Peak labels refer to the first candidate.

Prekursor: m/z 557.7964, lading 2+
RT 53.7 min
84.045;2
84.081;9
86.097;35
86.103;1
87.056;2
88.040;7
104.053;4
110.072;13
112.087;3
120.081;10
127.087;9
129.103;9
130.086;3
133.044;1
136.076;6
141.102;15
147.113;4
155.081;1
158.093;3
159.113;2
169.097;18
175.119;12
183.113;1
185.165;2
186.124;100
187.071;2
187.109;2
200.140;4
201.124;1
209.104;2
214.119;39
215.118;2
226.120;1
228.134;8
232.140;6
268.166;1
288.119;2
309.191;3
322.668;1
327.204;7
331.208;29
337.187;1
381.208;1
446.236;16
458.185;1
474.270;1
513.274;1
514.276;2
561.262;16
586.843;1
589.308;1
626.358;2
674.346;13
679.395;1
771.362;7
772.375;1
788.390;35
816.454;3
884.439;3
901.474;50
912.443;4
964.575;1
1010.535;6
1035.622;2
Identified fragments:
y1 +R	175.12
y2 +G	232.14
y3 +V	331.21
y4 +D	446.24
y5 +D	561.26
y6 +I	674.35
y7 +N	788.39
y8 +L	901.47
b2 +NV	214.12
b3 +L	327.20
y1-NH3	158.09
y7-NH3	771.36
y8-NH3	884.44
b3-H2O	309.19
a1	87.06
a2	186.12
internal-LN-CO	200.14
internal-LN	228.13
internal-NIDD	458.19
immonium L/I	86.10
immonium D	88.04
immonium R-NH3	112.09
Peptide candidates: {"NVLNIDDVGR": 0.99}
Mods: none | Monoisotopic mass: 1113.5778 Da | Cleavages seen: 8 of 9 | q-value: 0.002 | Protein: Aminopeptidase (DPMN_193970, A0A9D3Y1E4) | Cleavage: one end was not made by the enzyme | Residues the ladder does not order: N1-V2

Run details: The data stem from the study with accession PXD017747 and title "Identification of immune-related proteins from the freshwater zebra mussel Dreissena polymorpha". Sample source (organism): Dreissena polymorpha. Digest: trypsin. What were the spectra measured on? Q Exactive HF.